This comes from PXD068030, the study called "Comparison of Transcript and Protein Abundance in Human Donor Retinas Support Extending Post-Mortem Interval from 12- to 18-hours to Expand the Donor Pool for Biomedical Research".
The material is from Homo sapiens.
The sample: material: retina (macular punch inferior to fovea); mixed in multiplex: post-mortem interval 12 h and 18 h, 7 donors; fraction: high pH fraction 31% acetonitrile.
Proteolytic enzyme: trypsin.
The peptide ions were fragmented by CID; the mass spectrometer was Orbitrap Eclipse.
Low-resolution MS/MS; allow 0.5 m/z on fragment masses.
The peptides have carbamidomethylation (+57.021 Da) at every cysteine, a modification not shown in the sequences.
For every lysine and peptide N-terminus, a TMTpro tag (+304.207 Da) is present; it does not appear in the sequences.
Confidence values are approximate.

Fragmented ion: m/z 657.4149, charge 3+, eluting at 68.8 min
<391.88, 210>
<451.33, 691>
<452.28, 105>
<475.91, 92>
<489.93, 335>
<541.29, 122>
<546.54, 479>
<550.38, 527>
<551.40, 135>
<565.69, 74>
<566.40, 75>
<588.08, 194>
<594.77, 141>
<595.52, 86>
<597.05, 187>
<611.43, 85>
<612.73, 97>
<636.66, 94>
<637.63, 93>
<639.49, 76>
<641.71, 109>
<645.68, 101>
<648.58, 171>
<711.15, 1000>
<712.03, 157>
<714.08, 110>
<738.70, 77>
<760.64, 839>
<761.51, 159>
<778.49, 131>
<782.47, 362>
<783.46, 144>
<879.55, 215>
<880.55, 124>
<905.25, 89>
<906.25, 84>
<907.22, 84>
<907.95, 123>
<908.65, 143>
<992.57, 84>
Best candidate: VHIQPVITDLVK
Match probability: 0.99
Precursor mass error: +0.4 ppm | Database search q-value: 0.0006 | From protein: Methyltransferase HEMK2 (HEMK2, Q9Y5N5) | Protein positions: 95-106 | Species: Homo sapiens | Measured neutral mass: 1969.223 Da | Residues the ladder does not order: V1-H2, I3-Q4, P5-V6, I7-T8, D9-L10
Peak identities:
b4++: 391.88
y1: 451.33
y1 isotope: 452.28
b6++: 489.93
b2: 541.29
y7++ or b7++: 546.54
y2: 550.38
y2 isotope: 551.40
b8-H2O++: 588.08
y8++: 594.77
b8++: 597.05
b10++: 711.15
b11++: 760.64
y4: 778.49
b4: 782.47
b4 isotope: 783.46
y5 or b5: 879.55
y6: 992.57